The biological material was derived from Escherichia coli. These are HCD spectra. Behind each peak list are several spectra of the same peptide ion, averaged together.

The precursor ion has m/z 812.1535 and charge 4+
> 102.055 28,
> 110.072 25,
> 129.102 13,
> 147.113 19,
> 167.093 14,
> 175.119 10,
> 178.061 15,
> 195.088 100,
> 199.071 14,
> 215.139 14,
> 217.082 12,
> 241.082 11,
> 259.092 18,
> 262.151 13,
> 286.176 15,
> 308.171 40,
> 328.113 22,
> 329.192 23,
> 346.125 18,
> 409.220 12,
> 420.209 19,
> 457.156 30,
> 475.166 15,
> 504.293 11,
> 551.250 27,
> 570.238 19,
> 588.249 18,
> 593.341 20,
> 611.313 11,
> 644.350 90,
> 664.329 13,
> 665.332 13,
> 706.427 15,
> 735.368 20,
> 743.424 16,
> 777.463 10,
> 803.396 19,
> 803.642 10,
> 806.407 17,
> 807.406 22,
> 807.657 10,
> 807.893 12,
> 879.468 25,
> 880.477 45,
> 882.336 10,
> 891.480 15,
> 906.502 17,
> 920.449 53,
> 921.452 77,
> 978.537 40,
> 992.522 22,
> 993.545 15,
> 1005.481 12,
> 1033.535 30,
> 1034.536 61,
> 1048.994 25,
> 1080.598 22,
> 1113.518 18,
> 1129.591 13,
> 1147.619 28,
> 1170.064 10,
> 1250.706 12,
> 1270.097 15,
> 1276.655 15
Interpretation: (+58.01)-HLTLAIAELESGDDHSAQAVHTTVSQSLEK
Probability: 0.90
Not ruled out: -
Formula: C137H221N39O52 | Explained intensity: 17% | Residues the ladder does not order: H1-L4, A5-I6, A7-E8, G12-V20, T23-E29
Fragment matches:
> 102.055 28 "Imm-E",
> 110.072 25 "Imm-H",
> 129.102 13 "y1-H2O",
> 147.113 19 "y1",
> 167.093 14 "n/a",
> 175.119 10 "n/a",
> 178.061 15 "n/a",
> 195.088 100 "n/a",
> 199.071 14 "n/a",
> 215.139 14 "n/a",
> 217.082 12 "n/a",
> 241.082 11 "n/a",
> 259.092 18 "n/a",
> 262.151 13 "b4++",
> 286.176 15 "n/a",
> 308.171 40 "n/a",
> 328.113 22 "n/a",
> 329.192 23 "n/a",
> 346.125 18 "n/a",
> 409.220 12 "n/a",
> 420.209 19 "n/a",
> 457.156 30 "n/a",
> 475.166 15 "n/a",
> 504.293 11 "n/a",
> 551.250 27 "n/a",
> 570.238 19 "n/a",
> 588.249 18 "n/a",
> 593.341 20 "n/a",
> 611.313 11 "n/a",
> 644.350 90 "n/a",
> 664.329 13 "n/a",
> 665.332 13 "n/a",
> 706.427 15 "n/a",
> 735.368 20 "n/a",
> 743.424 16 "n/a",
> 777.463 10 "n/a",
> 803.396 19 "n/a",
> 803.642 10 "n/a",
> 806.407 17 "n/a",
> 807.406 22 "n/a",
> 807.657 10 "precursor-H2O++++",
> 807.893 12 "precursor-NH3++++",
> 879.468 25 "n/a",
> 880.477 45 "n/a",
> 882.336 10 "n/a",
> 891.480 15 "y8",
> 906.502 17 "n/a",
> 920.449 53 "n/a",
> 921.452 77 "n/a",
> 978.537 40 "n/a",
> 992.522 22 "y9",
> 993.545 15 "n/a",
> 1005.481 12 "y19++",
> 1033.535 30 "n/a",
> 1034.536 61 "n/a",
> 1048.994 25 "y20++",
> 1080.598 22 "n/a",
> 1113.518 18 "y21++",
> 1129.591 13 "y10",
> 1147.619 28 "n/a",
> 1170.064 10 "y22++",
> 1250.706 12 "n/a",
> 1270.097 15 "y24++",
> 1276.655 15 "n/a"